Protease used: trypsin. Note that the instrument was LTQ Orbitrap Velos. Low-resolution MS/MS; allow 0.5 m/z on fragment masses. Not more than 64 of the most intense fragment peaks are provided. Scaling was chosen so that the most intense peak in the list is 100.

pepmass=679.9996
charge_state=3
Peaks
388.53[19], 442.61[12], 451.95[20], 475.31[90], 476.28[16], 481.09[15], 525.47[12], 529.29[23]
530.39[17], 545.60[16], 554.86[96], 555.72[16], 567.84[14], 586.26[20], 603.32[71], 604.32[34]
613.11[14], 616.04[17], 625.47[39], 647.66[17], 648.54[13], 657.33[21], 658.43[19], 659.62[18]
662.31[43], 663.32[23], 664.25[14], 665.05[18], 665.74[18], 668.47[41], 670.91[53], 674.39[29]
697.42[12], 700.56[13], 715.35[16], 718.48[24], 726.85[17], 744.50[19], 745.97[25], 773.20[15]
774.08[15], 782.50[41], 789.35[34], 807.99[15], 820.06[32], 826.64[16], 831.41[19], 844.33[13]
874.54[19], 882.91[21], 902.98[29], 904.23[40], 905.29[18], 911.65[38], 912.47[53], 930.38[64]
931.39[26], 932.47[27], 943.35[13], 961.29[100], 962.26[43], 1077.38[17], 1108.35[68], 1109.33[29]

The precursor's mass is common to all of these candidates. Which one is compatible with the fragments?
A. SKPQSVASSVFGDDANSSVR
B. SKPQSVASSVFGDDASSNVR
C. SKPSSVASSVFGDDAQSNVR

Select C (SKPSSVASSVFGDDAQSNVR). The number of matched b and y ions is 4 for A, 7 for B and 26 for C.

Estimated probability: 99%
Peaks accounted for: 961.29 y9; 554.86 y10++; 475.31 y4; 603.32 y5; 1108.35 y10; 930.38 b10; 962.26 y9 isotope; 782.50 b16++; 904.23 y8; 625.47 b13++; 911.65 y18++; 789.35 y7; 820.06 y16++; 674.39 y6; 1109.33 y10 isotope; 932.47 b19++; 931.39 b10 isotope; 657.33 b7; 882.91 b18++; 586.26 b6; 744.50 b8; 831.41 b9; 905.29 y8 isotope; 726.85 y14++; 647.66 y12++; 1077.38 b11; 476.28 y4 isotope; 567.84 b12++; 943.35 y9-H2O